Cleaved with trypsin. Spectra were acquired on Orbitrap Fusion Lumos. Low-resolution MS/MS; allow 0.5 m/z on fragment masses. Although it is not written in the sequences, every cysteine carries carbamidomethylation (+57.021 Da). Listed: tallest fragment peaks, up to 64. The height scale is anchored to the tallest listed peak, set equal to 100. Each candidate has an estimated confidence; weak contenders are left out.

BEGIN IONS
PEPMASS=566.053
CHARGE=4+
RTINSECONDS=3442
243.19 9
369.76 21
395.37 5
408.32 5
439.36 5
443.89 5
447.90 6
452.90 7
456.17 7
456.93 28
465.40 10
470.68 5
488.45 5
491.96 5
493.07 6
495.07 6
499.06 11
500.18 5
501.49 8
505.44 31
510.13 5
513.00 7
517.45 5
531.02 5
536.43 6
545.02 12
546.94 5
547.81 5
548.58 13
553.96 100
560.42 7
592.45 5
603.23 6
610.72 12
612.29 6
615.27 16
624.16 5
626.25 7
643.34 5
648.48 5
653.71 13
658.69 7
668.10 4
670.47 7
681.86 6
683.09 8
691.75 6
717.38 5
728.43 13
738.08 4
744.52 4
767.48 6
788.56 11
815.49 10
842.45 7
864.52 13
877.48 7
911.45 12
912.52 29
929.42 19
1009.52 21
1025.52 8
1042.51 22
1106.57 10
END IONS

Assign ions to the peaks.
mz,ion
243.19,b2 or y2
369.76,y10+++
408.32,y7++
456.93,y8++
465.40,b9++
505.44,y9++
545.02,y10-H2O++
553.96,y10++
610.72,y11++
615.27,b6
728.43,b7
767.48,y14++
815.49,y7
842.45,b8
911.45,b9-H2O
912.52,y8
929.42,b9
1009.52,y9
1025.52,b10-NH3
1042.51,b10
1106.57,y10

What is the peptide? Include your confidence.
#1 NKGAEDINSLLPPPPLSFKHS (firm, 99%)

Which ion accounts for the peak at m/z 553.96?
Ion y10++ is the peak at m/z 553.96: the last 10 residues (PPPPLSFKHS), charge 2+.